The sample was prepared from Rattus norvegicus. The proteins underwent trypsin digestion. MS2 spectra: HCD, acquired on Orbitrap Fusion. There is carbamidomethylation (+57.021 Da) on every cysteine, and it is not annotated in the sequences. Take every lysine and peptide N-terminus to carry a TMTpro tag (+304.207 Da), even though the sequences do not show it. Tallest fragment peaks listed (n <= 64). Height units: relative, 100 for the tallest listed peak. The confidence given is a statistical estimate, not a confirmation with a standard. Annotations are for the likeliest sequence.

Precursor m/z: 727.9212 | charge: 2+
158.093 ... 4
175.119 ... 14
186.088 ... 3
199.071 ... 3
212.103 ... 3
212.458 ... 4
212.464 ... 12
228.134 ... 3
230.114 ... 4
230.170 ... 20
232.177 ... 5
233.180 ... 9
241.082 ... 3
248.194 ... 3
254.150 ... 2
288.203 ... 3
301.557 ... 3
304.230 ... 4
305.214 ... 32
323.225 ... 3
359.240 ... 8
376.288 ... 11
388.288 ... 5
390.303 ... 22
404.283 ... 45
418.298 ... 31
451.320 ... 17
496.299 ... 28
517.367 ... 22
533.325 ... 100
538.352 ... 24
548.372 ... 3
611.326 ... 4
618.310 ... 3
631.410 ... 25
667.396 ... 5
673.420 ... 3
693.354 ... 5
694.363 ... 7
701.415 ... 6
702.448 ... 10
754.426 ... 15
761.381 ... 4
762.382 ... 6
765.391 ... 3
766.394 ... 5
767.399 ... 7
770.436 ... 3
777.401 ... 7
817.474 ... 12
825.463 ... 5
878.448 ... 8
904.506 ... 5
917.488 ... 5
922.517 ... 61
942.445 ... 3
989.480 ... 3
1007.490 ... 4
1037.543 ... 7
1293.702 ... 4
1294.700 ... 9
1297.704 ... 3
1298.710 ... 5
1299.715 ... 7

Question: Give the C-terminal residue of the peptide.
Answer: That is lysine (K).

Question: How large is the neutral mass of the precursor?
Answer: It is 1453.828 Da, since (m/z − 1.00728) × 2 gives that value.

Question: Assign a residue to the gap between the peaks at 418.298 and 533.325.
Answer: Here the gap is 115.027, a match for aspartate (D) with its residue mass of 115.027.

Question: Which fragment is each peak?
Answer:
305.21	whole tag
390.30	a1+
418.30	b1+
451.32	y1+
533.33	b2+
538.35	y2+
667.40	y3+
673.42	a4+
701.42	b4+
754.43	y4+
770.44	b5-H2O+
825.46	y5+
904.51	y6-H2O+
917.49	b6+
922.52	y6+
1037.54	y7+

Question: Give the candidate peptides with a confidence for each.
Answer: IDPASESK, probability 99%

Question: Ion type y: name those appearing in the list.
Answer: y1, y2, y3, y4, y5, y6 and y7.